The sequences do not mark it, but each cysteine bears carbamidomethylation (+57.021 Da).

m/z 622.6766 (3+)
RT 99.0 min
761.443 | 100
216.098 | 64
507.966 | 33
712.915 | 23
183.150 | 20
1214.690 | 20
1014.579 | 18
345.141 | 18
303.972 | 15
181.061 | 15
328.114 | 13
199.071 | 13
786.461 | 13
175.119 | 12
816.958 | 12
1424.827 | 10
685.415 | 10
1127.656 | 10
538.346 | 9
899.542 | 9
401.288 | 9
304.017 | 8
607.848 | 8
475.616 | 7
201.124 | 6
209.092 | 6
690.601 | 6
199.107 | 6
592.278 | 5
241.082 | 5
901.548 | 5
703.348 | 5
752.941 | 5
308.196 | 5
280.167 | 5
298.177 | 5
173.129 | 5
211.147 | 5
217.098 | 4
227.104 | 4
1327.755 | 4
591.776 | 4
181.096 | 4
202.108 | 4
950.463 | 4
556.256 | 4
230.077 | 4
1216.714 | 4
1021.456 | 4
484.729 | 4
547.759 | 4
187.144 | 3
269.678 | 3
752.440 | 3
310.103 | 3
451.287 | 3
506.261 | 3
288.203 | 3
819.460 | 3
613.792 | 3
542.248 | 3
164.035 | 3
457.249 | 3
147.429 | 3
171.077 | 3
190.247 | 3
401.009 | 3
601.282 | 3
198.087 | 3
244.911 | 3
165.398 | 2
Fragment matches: [(173.129, "IS-CO internal"), (175.119, "y1"), (198.087, "b2-H2O"), (199.071, "b2-NH3"), (199.107, "EP-CO internal"), (201.124, "IS internal"), (209.092, "EP-H2O internal"), (216.098, "b2"), (227.104, "EP internal"), (269.678, "y4(2+)"), (280.167, "PIS-H2O internal"), (288.203, "y2"), (298.177, "PIS internal"), (308.196, "PPI internal"), (328.114, "b3-NH3"), (345.141, "b3"), (401.288, "y3"), (507.966, "y13(3+)"), (538.346, "y4"), (607.848, "y10(2+)"), (685.415, "y5"), (712.915, "y12(2+)"), (752.440, "y13-H2O(2+)"), (752.941, "y13-H2O(2+)+i"), (761.443, "y13(2+)"), (786.461, "y6"), (816.958, "y14-H2O(2+)"), (899.542, "y7"), (1014.579, "y8"), (1127.656, "y9"), (1214.690, "y10"), (1424.827, "y12")]
Possible peptides:
#1 SQEPPISLDLTFHLLR	high, 99%
Modifications: none; Theoretical neutral mass: 1865.0047 Da; Share of listed intensity explained: 71%; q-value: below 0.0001; Taxon: Bos taurus; Residues the ladder does not order: S1-Q2, P5-I6

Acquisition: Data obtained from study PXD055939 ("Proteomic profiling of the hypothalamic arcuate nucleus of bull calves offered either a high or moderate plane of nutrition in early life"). The analysed material came from Bos taurus. Experimental condition: material: hypothalamic arcuate nucleus. Proteins were proteolysed with trypsin. For these measurements the instrument was Q Exactive HF and fragmentation was done by HCD.